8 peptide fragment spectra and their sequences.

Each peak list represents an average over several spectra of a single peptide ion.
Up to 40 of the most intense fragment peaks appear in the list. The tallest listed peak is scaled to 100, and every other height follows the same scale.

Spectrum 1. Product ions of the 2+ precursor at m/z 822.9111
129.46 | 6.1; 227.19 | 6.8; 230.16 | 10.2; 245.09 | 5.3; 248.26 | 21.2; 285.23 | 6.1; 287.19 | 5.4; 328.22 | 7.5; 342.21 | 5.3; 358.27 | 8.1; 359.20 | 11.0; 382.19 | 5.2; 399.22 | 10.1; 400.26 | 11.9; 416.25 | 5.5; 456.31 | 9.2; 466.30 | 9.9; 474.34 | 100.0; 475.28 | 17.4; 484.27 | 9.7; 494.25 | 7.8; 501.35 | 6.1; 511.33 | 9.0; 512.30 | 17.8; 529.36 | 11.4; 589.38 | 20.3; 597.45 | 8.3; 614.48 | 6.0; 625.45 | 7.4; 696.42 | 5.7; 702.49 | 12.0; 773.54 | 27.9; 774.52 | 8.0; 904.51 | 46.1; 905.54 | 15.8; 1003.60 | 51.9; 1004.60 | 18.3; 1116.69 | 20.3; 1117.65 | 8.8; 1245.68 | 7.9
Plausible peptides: {"LGNDEIVMAIDPETK": 0.99}
Modified residues: none
Matched intensity: 82%
Peak annotations:
129.46 | 6.1 ?; 227.19 | 6.8 ?; 230.16 | 10.2 y2-H2O; 245.09 | 5.3 ?; 248.26 | 21.2 y2; 285.23 | 6.1 b3; 287.19 | 5.4 ?; 328.22 | 7.5 ?; 342.21 | 5.3 ?; 358.27 | 8.1 ?; 359.20 | 11.0 y3-H2O; 382.19 | 5.2 b4-H2O; 399.22 | 10.1 ?; 400.26 | 11.9 b4; 416.25 | 5.5 ?; 456.31 | 9.2 y4-H2O; 466.30 | 9.9 ?; 474.34 | 100.0 y4; 475.28 | 17.4 y4 13C; 484.27 | 9.7 ?; 494.25 | 7.8 ?; 501.35 | 6.1 a5; 511.33 | 9.0 b5-H2O; 512.30 | 17.8 b5-NH3; 529.36 | 11.4 b5; 589.38 | 20.3 y5; 597.45 | 8.3 ?; 614.48 | 6.0 ?; 625.45 | 7.4 b6-NH3; 696.42 | 5.7 ?; 702.49 | 12.0 y6; 773.54 | 27.9 y7; 774.52 | 8.0 y7 13C; 904.51 | 46.1 y8; 905.54 | 15.8 y8 13C; 1003.60 | 51.9 y9; 1004.60 | 18.3 y9 13C; 1116.69 | 20.3 y10; 1117.65 | 8.8 y10 13C; 1245.68 | 7.9 y11

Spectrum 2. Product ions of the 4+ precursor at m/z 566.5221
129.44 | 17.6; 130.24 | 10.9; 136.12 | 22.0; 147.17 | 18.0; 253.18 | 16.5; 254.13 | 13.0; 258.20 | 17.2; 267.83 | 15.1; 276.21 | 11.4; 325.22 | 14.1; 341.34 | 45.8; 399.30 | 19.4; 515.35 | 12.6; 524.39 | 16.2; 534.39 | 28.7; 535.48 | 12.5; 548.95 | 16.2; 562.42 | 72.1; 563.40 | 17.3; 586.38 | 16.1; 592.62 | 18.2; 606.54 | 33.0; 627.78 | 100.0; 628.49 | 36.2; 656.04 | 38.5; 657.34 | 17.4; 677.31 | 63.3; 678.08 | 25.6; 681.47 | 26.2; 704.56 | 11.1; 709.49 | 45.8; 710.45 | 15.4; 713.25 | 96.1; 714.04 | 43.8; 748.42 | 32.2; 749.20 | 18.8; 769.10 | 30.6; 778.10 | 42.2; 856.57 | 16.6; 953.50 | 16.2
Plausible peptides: {"LREYFEDVDRTWETFEK": 0.99}
Modified residues: none
Matched intensity: 42%
Peak annotations:
129.44 | 17.6 ?; 130.24 | 10.9 ?; 136.12 | 22.0 imm Y; 147.17 | 18.0 y1; 253.18 | 16.5 b2-NH3; 254.13 | 13.0 ?; 258.20 | 17.2 y2-H2O; 267.83 | 15.1 ?; 276.21 | 11.4 y2; 325.22 | 14.1 ?; 341.34 | 45.8 ?; 399.30 | 19.4 b3; 515.35 | 12.6 ?; 524.39 | 16.2 y4; 534.39 | 28.7 a4; 535.48 | 12.5 ?; 548.95 | 16.2 y8++; 562.42 | 72.1 ?; 563.40 | 17.3 ?; 586.38 | 16.1 ?; 592.62 | 18.2 ?; 606.54 | 33.0 y9++; 627.78 | 100.0 ?; 628.49 | 36.2 ?; 656.04 | 38.5 y10++; 657.34 | 17.4 ?; 677.31 | 63.3 ?; 678.08 | 25.6 ?; 681.47 | 26.2 a5; 704.56 | 11.1 ?; 709.49 | 45.8 b5; 710.45 | 15.4 b5 13C; 713.25 | 96.1 b11++ or y11++; 714.04 | 43.8 ?; 748.42 | 32.2 ?; 749.20 | 18.8 ?; 769.10 | 30.6 ?; 778.10 | 42.2 y12++; 856.57 | 16.6 ?; 953.50 | 16.2 b7

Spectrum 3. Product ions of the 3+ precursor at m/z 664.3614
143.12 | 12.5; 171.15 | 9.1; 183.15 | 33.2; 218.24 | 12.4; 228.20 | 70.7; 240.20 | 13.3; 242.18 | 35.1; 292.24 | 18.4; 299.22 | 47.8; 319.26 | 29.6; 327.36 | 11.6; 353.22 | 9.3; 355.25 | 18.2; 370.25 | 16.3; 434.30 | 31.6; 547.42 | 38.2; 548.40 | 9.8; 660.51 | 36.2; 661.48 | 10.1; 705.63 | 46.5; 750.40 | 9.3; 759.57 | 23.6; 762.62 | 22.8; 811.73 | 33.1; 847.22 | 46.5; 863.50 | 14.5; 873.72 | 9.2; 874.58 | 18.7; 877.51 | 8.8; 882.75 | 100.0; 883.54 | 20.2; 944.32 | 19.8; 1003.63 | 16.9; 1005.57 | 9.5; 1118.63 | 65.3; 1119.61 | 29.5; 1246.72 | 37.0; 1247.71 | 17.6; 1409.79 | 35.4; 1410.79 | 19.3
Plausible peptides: {"NLAAVIYKDEDVIIDTAK": 0.99}
Modified residues: none
Matched intensity: 76%
Peak annotations:
143.12 | 12.5 ?; 171.15 | 9.1 ?; 183.15 | 33.2 ?; 218.24 | 12.4 y2; 228.20 | 70.7 b2; 240.20 | 13.3 ?; 242.18 | 35.1 ?; 292.24 | 18.4 ?; 299.22 | 47.8 b3; 319.26 | 29.6 y3; 327.36 | 11.6 ?; 353.22 | 9.3 b4-NH3; 355.25 | 18.2 ?; 370.25 | 16.3 b4; 434.30 | 31.6 y4; 547.42 | 38.2 y5; 548.40 | 9.8 y5 13C; 660.51 | 36.2 y6; 661.48 | 10.1 y6 13C; 705.63 | 46.5 y12++; 750.40 | 9.3 ?; 759.57 | 23.6 y7; 762.62 | 22.8 ?; 811.73 | 33.1 y14++; 847.22 | 46.5 y15++; 863.50 | 14.5 ?; 873.72 | 9.2 b8 or y16-H2O++; 874.58 | 18.7 y8; 877.51 | 8.8 ?; 882.75 | 100.0 y16++; 883.54 | 20.2 ?; 944.32 | 19.8 ?; 1003.63 | 16.9 y9; 1005.57 | 9.5 ?; 1118.63 | 65.3 y10; 1119.61 | 29.5 y10 13C; 1246.72 | 37.0 y11; 1247.71 | 17.6 y11 13C; 1409.79 | 35.4 y12; 1410.79 | 19.3 y12 13C

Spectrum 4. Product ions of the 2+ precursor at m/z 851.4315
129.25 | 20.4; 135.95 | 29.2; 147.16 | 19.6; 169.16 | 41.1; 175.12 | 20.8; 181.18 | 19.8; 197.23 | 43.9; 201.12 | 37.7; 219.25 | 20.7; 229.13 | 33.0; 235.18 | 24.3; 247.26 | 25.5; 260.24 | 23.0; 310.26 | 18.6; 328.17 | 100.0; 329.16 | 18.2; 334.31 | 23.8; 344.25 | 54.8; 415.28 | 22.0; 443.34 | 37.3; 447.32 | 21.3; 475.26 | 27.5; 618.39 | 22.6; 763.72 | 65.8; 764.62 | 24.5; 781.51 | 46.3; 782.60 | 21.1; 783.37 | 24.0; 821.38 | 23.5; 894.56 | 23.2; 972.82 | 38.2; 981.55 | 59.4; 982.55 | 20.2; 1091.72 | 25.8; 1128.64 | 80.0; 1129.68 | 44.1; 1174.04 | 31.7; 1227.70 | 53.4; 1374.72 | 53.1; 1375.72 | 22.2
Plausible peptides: {"MPVFVFSLYNEDLK": 0.99}
Modified residues: none
Matched intensity: 55%
Peak annotations:
129.25 | 20.4 ?; 135.95 | 29.2 imm Y; 147.16 | 19.6 y1; 169.16 | 41.1 ?; 175.12 | 20.8 ?; 181.18 | 19.8 ?; 197.23 | 43.9 ?; 201.12 | 37.7 a2; 219.25 | 20.7 ?; 229.13 | 33.0 b2; 235.18 | 24.3 ?; 247.26 | 25.5 ?; 260.24 | 23.0 y2; 310.26 | 18.6 b3-H2O; 328.17 | 100.0 b3; 329.16 | 18.2 ?; 334.31 | 23.8 ?; 344.25 | 54.8 ?; 415.28 | 22.0 ?; 443.34 | 37.3 ?; 447.32 | 21.3 a4; 475.26 | 27.5 b4; 618.39 | 22.6 y5; 763.72 | 65.8 ?; 764.62 | 24.5 ?; 781.51 | 46.3 y6; 782.60 | 21.1 y6 13C; 783.37 | 24.0 ?; 821.38 | 23.5 ?; 894.56 | 23.2 y7; 972.82 | 38.2 ?; 981.55 | 59.4 y8; 982.55 | 20.2 y8 13C; 1091.72 | 25.8 ?; 1128.64 | 80.0 y9; 1129.68 | 44.1 y9 13C; 1174.04 | 31.7 ?; 1227.70 | 53.4 y10; 1374.72 | 53.1 y11; 1375.72 | 22.2 y11 13C

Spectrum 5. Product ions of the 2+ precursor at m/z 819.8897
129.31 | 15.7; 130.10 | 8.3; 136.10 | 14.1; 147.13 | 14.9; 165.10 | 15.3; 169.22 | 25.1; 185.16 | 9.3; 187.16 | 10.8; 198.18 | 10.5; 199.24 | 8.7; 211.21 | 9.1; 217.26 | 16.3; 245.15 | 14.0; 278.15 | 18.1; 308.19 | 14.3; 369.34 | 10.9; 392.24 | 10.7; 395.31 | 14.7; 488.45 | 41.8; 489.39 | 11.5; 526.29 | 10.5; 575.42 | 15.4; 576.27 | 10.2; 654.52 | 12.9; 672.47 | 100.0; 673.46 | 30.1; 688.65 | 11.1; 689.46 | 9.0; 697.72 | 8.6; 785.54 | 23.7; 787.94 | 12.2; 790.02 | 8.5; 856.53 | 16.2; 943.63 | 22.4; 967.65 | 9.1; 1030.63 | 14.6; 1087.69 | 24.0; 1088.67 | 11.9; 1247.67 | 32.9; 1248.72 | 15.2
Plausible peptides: {"LMM(ox)C(cam)GSSALPSPLMK": 0.98}
Modified residues: oxidation on M3 and carbamidomethylation on C4
Matched intensity: 64%
Peak annotations:
129.31 | 15.7 ?; 130.10 | 8.3 ?; 136.10 | 14.1 ?; 147.13 | 14.9 y1; 165.10 | 15.3 ?; 169.22 | 25.1 ?; 185.16 | 9.3 ?; 187.16 | 10.8 ?; 198.18 | 10.5 ?; 199.24 | 8.7 ?; 211.21 | 9.1 ?; 217.26 | 16.3 a2; 245.15 | 14.0 b2; 278.15 | 18.1 y2; 308.19 | 14.3 ?; 369.34 | 10.9 ?; 392.24 | 10.7 b3; 395.31 | 14.7 ?; 488.45 | 41.8 y4; 489.39 | 11.5 y4 13C; 526.29 | 10.5 ?; 575.42 | 15.4 y5; 576.27 | 10.2 ?; 654.52 | 12.9 y6-H2O; 672.47 | 100.0 y6; 673.46 | 30.1 y6 13C; 688.65 | 11.1 ?; 689.46 | 9.0 ?; 697.72 | 8.6 ?; 785.54 | 23.7 y7; 787.94 | 12.2 ?; 790.02 | 8.5 ?; 856.53 | 16.2 y8; 943.63 | 22.4 y9; 967.65 | 9.1 ?; 1030.63 | 14.6 y10; 1087.69 | 24.0 y11; 1088.67 | 11.9 y11 13C; 1247.67 | 32.9 y12; 1248.72 | 15.2 y12 13C

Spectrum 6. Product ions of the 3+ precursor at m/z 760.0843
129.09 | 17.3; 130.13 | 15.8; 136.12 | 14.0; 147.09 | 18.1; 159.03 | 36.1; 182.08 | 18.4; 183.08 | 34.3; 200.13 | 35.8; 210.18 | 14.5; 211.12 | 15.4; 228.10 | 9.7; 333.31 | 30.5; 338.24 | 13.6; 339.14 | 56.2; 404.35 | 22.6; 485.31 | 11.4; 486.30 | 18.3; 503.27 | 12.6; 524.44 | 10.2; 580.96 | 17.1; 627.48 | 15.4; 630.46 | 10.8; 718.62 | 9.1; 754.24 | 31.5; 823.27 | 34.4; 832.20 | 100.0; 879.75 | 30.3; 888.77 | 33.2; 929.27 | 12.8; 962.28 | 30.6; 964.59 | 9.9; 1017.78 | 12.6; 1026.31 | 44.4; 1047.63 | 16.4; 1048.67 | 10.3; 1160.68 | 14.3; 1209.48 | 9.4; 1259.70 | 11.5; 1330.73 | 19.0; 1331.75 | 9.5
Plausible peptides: {"QVQFLPLRPFYSGEIVAWK": 0.90}
Modified residues: none
Matched intensity: 66%
Peak annotations:
129.09 | 17.3 y1-H2O; 130.13 | 15.8 ?; 136.12 | 14.0 imm Y; 147.09 | 18.1 y1; 159.03 | 36.1 imm W; 182.08 | 18.4 ?; 183.08 | 34.3 ?; 200.13 | 35.8 a2; 210.18 | 14.5 b2-H2O; 211.12 | 15.4 b2-NH3; 228.10 | 9.7 b2; 333.31 | 30.5 y2; 338.24 | 13.6 b3-H2O; 339.14 | 56.2 ?; 404.35 | 22.6 y3; 485.31 | 11.4 ?; 486.30 | 18.3 b4-NH3 or y4-NH3; 503.27 | 12.6 b4 or y4; 524.44 | 10.2 ?; 580.96 | 17.1 ?; 627.48 | 15.4 ?; 630.46 | 10.8 ?; 718.62 | 9.1 ?; 754.24 | 31.5 precursor-H2O+++; 823.27 | 34.4 b14-H2O++ or y14-H2O++; 832.20 | 100.0 y14++ or b14++; 879.75 | 30.3 b15-H2O++ or y15-H2O++; 888.77 | 33.2 y15++ or b15++; 929.27 | 12.8 b16-H2O++; 962.28 | 30.6 y16++; 964.59 | 9.9 b8-H2O or b17-H2O++; 1017.78 | 12.6 ?; 1026.31 | 44.4 y17++; 1047.63 | 16.4 ?; 1048.67 | 10.3 ?; 1160.68 | 14.3 ?; 1209.48 | 9.4 ?; 1259.70 | 11.5 ?; 1330.73 | 19.0 ?; 1331.75 | 9.5 ?

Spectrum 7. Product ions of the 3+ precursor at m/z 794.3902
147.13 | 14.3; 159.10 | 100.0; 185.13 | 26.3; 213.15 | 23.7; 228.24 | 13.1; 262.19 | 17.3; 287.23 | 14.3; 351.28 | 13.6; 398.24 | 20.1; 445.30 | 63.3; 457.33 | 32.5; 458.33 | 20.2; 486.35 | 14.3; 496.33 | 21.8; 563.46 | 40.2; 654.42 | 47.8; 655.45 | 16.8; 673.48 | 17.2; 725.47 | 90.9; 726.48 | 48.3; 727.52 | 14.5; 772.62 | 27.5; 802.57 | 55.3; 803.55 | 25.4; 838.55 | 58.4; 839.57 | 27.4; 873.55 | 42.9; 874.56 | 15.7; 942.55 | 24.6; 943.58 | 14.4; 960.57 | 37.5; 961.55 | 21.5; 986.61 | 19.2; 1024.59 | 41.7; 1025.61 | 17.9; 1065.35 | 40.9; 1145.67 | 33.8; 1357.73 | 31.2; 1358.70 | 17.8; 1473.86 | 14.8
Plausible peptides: {"LVNHVYFSPDGQWLASASFDK": 0.99}
Modified residues: none
Matched intensity: 60%
Peak annotations:
147.13 | 14.3 y1; 159.10 | 100.0 imm W; 185.13 | 26.3 ?; 213.15 | 23.7 b2; 228.24 | 13.1 ?; 262.19 | 17.3 y2; 287.23 | 14.3 ?; 351.28 | 13.6 ?; 398.24 | 20.1 ?; 445.30 | 63.3 ?; 457.33 | 32.5 ?; 458.33 | 20.2 ?; 486.35 | 14.3 ?; 496.33 | 21.8 y4; 563.46 | 40.2 b5; 654.42 | 47.8 y6; 655.45 | 16.8 y6 13C; 673.48 | 17.2 ?; 725.47 | 90.9 y7; 726.48 | 48.3 ?; 727.52 | 14.5 ?; 772.62 | 27.5 b13++; 802.57 | 55.3 ?; 803.55 | 25.4 ?; 838.55 | 58.4 y8; 839.57 | 27.4 y8 13C; 873.55 | 42.9 b7; 874.56 | 15.7 b7 13C; 942.55 | 24.6 b8-H2O; 943.58 | 14.4 ?; 960.57 | 37.5 b8; 961.55 | 21.5 b8 13C; 986.61 | 19.2 ?; 1024.59 | 41.7 y9; 1025.61 | 17.9 y9 13C; 1065.35 | 40.9 ?; 1145.67 | 33.8 ?; 1357.73 | 31.2 b12; 1358.70 | 17.8 b12 13C; 1473.86 | 14.8 ?

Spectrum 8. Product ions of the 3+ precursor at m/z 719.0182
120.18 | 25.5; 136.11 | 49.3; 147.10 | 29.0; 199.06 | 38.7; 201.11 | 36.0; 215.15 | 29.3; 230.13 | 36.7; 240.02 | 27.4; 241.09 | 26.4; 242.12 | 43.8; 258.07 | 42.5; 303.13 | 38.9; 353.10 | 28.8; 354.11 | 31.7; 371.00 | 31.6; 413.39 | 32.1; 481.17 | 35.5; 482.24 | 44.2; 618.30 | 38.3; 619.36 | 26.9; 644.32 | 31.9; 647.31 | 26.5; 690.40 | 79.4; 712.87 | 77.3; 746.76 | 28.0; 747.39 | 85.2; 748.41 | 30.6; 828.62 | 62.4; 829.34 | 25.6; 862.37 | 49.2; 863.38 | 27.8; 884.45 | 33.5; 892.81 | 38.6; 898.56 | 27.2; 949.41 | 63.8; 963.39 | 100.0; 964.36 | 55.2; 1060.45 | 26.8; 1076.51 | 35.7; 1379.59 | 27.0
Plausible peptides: {"QEIQ(deam)YLSSEITDESIDRK": 0.99}
Modified residues: deamidation on Q4
Matched intensity: 71%
Peak annotations:
120.18 | 25.5 ?; 136.11 | 49.3 imm Y; 147.10 | 29.0 y1; 199.06 | 38.7 ?; 201.11 | 36.0 ?; 215.15 | 29.3 ?; 230.13 | 36.7 a2; 240.02 | 27.4 b2-H2O; 241.09 | 26.4 ?; 242.12 | 43.8 ?; 258.07 | 42.5 b2; 303.13 | 38.9 y2; 353.10 | 28.8 b3-H2O; 354.11 | 31.7 b3-NH3; 371.00 | 31.6 b3; 413.39 | 32.1 ?; 481.17 | 35.5 ?; 482.24 | 44.2 y8++ or b4-H2O; 618.30 | 38.3 y5; 619.36 | 26.9 ?; 644.32 | 31.9 ?; 647.31 | 26.5 b11++ or y11++; 690.40 | 79.4 y12++; 712.87 | 77.3 precursor-H2O+++; 746.76 | 28.0 y13++; 747.39 | 85.2 y6; 748.41 | 30.6 y6 13C; 828.62 | 62.4 y14++; 829.34 | 25.6 ?; 862.37 | 49.2 y7; 863.38 | 27.8 ?; 884.45 | 33.5 ?; 892.81 | 38.6 y15++; 898.56 | 27.2 ?; 949.41 | 63.8 y16++; 963.39 | 100.0 y8; 964.36 | 55.2 y8 13C; 1060.45 | 26.8 ?; 1076.51 | 35.7 y9; 1379.59 | 27.0 y12

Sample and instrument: Source organism: Zea mays. The fragmentation method was HCD. Fragments were measured at unit resolution, so match them within 0.5 m/z.